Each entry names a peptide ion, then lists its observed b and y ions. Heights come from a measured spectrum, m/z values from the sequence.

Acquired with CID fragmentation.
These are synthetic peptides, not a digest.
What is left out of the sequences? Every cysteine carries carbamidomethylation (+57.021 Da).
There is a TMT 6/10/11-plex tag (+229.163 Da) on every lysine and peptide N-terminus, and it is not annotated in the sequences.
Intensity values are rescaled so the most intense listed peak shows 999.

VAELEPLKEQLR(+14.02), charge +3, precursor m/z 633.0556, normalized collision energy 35
189.135 40 y(1)
302.219 20 y(2)
329.239 90 b(1)
400.276 40 b(2)
430.277 50 y(3)
458.793 20 y(5)++
515.335 50 y(6)++
529.318 210 b(3)
559.320 60 y(4)
563.861 999 y(7)++
628.382 50 y(8)++
642.402 100 b(4)
669.924 120 b(8)++
684.924 130 y(9)++
734.445 160 b(9)++
749.446 70 y(10)++
771.445 370 b(5)
784.964 370 y(11)++
798.474 250 b(10)++
855.016 240 b(11)++
916.578 20 y(5)
981.582 20 b(7)
1126.715 30 y(7)

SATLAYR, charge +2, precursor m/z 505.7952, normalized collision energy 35
175.119 220 y(1)
317.202 80 b(1)
338.182 40 y(2)
388.239 50 b(2)
409.219 30 y(3)
489.287 190 b(3)
522.303 40 y(4)
602.371 370 b(4)
623.351 100 y(5)
673.408 999 b(5)
694.388 150 y(6)
836.472 320 b(6)

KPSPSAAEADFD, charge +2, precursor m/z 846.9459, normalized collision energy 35
513.821 80 b(6)++
549.340 60 b(7)++
587.428 170 b(1)
596.220 20 y(5)
613.861 290 b(8)++
649.379 160 b(9)++
667.257 20 y(6)
684.481 10 b(2)
706.893 999 b(10)++
738.294 20 y(7)
771.513 80 b(3)
780.427 410 b(11)++
825.326 859 y(8)
922.379 20 y(9)
955.598 40 b(5)
1009.411 10 y(10)
1026.635 30 b(6)
1097.672 30 b(7)
1106.464 70 y(11)
1226.714 10 b(8)